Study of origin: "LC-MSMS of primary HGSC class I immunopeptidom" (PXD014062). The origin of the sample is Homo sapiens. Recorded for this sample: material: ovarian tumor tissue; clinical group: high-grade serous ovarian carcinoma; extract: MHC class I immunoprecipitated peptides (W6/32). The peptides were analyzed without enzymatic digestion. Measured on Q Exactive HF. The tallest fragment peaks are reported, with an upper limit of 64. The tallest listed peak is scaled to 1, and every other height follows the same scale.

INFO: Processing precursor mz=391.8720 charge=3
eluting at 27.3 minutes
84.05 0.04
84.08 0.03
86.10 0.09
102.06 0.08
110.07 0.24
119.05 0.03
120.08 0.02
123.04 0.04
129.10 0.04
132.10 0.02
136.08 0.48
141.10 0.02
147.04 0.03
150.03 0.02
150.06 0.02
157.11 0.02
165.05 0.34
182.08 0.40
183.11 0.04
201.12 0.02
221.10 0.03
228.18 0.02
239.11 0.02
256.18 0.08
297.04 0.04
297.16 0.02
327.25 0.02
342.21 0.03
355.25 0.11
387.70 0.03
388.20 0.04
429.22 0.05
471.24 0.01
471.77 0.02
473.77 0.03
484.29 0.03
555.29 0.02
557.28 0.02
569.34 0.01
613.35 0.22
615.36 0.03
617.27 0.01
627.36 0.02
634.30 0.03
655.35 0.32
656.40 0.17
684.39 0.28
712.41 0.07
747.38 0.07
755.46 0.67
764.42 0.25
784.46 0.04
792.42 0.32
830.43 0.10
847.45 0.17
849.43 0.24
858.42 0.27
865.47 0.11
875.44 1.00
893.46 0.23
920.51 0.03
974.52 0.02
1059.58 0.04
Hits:
* RVVEGNHTVY [very strong]
PTMs: none
Molecular formula: C51H80N16O16
Monoisotopic mass: 1172.5938 Da
From protein: Cytohesin-1 (CYTH1, Q15438)
Protein positions: 346-355
Observed mass: 1172.594 Da
Peak annotations: 136.08 (Y immonium), 182.08 (y1), 655.35 (b6), 792.42 (b7), 764.42 (a7), 110.07 (H immonium), 893.46 (b8), 865.47 (a8), 355.25 (b3), 256.18 (b2), 102.06 (E immonium), 84.05 (E-H2O immonium), 388.20 (b7-NH3²⁺), 183.11 (int. TV-H2O), 221.10 (int. HT-H2O), 484.29 (b4), 387.70 (b7-H2O²⁺), 239.11 (int. HT), 228.18 (a2), 327.25 (a3), 627.36 (a6), 974.52 (b9-H2O), 201.12 (int. TV), 120.08 (b2-NH3²⁺)